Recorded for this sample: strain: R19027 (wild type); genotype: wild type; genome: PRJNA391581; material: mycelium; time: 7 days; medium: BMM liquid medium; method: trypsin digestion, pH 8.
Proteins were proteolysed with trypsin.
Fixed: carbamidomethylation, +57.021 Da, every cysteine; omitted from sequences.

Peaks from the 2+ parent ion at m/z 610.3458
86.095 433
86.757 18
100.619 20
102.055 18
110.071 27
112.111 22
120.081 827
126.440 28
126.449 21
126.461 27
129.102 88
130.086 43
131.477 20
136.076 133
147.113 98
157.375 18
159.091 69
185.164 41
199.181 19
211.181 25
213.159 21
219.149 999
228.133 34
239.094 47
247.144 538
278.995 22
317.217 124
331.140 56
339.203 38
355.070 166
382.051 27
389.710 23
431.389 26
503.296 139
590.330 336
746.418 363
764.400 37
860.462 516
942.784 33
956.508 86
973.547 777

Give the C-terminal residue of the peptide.
Lysine [K].

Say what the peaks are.
mz,ion
147.113,y1 +K
317.217,y3 +GL
503.296,y4 +W
590.330,y5 +S
746.418,y7 +GV
860.462,y8 +N
973.547,y9 +L
247.144,b2 +FV
129.102,y1-H2O
130.086,y1-NH3
219.149,a2
185.164,int. VL-CO
213.159,int. VL
228.133,int. LN
331.140,int. SWG
86.095,L/I immonium
120.081,F immonium
159.091,W immonium

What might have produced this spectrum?
1. FVLNGVSWGLK [0.99]

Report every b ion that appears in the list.
b2.

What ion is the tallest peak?
You are looking at a2 at m/z 219.149, which corresponds to the first 2 residues (FV), charge 1+, minus CO.

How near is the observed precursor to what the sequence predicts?
By calculation the m/z is 610.3453, which means an error of +0.8 ppm.